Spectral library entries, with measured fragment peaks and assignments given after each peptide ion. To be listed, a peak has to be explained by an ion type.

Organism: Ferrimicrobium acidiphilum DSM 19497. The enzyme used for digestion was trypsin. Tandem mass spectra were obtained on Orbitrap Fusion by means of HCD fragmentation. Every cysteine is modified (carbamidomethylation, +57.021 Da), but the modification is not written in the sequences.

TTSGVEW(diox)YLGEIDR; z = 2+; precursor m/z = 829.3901
    (175.106 0.11) a2
    (175.121 0.08) y1
    (185.092 0.12) b2-H2O
    (203.103 0.16) b2
    (290.148 0.14) y2
    (347.158 0.10) b4
    (403.232 0.19) y3
    (418.230 0.15) a5
    (428.215 0.13) b5-H2O
    (446.226 0.12) b5
    (532.273 0.10) y4
    (589.296 0.57) y5
    (702.380 0.43) y6
    (820.882 0.08) parent-NH3²⁺
    (865.444 0.31) y7
    (1066.490 0.15) y8-NH3
    (1083.514 0.47) y8
    (1194.533 0.11) y9-H2O
    (1212.558 1.00) y9
    (1311.620 0.16) y10
    (1312.623 0.17) y10 iso1
    (1455.672 0.45) y12
    (1456.680 0.48) y12 iso1
Match confidence: 90%

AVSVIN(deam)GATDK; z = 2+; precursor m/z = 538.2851
    (143.118 0.74) a2
    (159.113 0.22) int(VS-CO)
    (171.113 0.33) b2
    (187.107 0.18) int(VS)
    (240.135 0.19) b3-H2O
    (258.147 0.16) b3
    (262.139 0.16) y2
    (491.246 0.27) y5
    (606.276 0.63) y6
    (719.364 0.66) y7
    (905.465 1.00) y9
Match confidence: 99%

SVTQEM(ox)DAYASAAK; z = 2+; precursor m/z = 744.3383
    (159.113 0.35) a2
    (187.108 0.23) b2
    (218.152 0.09) y2
    (230.114 0.28) int(TQ)
    (376.220 0.13) y4
    (447.257 0.21) y5
    (545.254 0.12) b5
    (591.761 0.11) y11-H2O²⁺
    (600.767 0.22) y11²⁺
    (610.319 0.23) y6
    (642.288 0.15) y12-H2O²⁺
    (642.780 0.13) y12-NH3²⁺
    (651.291 1.00) y12²⁺
    (681.360 0.14) y7
    (735.330 0.14) parent-H2O²⁺
    (735.837 0.15) parent-NH3²⁺
    (796.388 0.33) y8
    (943.422 0.53) y9
    (1008.464 0.20) y10-CH4SO
    (1072.466 0.96) y10
    (1183.485 0.13) y11-NH3
    (1200.519 0.29) y11
    (1301.565 0.38) y12
Match confidence: 99%

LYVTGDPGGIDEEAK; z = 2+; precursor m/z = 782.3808
    (136.075 0.06) imm. Y
    (201.123 0.05) y2-NH3
    (249.160 0.27) a2
    (277.155 0.50) b2
    (358.214 0.03) b3-H2O
    (373.172 0.07) int(VTGD)
    (376.223 0.12) b3
    (458.225 0.09) y9²⁺
    (477.274 0.08) b4
    (591.265 0.05) y5
    (644.308 0.10) y13²⁺
    (649.321 0.08) b6
    (761.371 0.05) y7
    (773.372 0.07) parent-H2O²⁺
    (915.442 1.00) y9
    (1030.461 0.09) y10
    (1087.489 0.37) y11
    (1188.537 0.63) y12
    (1287.602 0.25) y13
Match confidence: 99%